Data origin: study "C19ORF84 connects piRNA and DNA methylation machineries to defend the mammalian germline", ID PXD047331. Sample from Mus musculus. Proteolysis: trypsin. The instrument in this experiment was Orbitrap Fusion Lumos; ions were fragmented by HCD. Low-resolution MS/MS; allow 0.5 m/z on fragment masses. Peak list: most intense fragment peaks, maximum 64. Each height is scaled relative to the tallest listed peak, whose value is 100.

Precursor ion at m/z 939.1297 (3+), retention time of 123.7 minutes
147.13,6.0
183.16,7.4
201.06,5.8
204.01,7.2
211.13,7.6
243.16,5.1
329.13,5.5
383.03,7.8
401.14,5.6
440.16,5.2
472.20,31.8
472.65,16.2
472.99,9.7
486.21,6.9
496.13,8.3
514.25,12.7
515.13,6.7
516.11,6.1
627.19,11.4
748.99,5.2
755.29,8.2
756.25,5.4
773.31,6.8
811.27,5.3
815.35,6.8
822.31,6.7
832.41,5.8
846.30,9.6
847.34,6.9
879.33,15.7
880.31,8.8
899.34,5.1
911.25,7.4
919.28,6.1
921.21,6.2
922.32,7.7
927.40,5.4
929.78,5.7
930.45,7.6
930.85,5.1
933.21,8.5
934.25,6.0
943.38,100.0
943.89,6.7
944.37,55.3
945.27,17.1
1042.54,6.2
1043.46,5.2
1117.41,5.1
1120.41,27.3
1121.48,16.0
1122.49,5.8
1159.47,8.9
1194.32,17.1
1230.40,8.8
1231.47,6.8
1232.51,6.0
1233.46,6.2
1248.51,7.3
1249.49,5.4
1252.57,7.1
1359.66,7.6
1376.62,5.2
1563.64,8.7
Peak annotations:
mz,ion
147.13,y1+
201.06,b2+
383.03,b4-H2O+
472.20,y9++
486.21,a5+
496.13,b5-H2O+
514.25,b5+
627.19,b6+
755.29,b7+
773.31,b15-H2O++
846.30,y8+
933.21,prec-H2O+++
943.38,y9+
1042.54,y10+
1043.46,y10+ 13C
1159.47,b11+
1252.57,y12+
1563.64,b15+
Call: EAEALLQSM[Oxidation]GLTTDSPIVPPPM[Oxidation]SPSSK
Confidence: good
Modifications: oxidation on M9 and oxidation on M22; Chemical formula: C120H199N29O44S2; Calculated mass: 2814.3667 Da; Explained intensity: 39%; Protein match: Cytoplasmic dynein 1 intermediate chain 2 (Dync1i2, O88487); Position in protein: 59-85; Observed mass: 2814.367 Da; Order taken from the database: E1-A2, E3-L5, S8-L11, T12-S15, P16-I17, P20-S26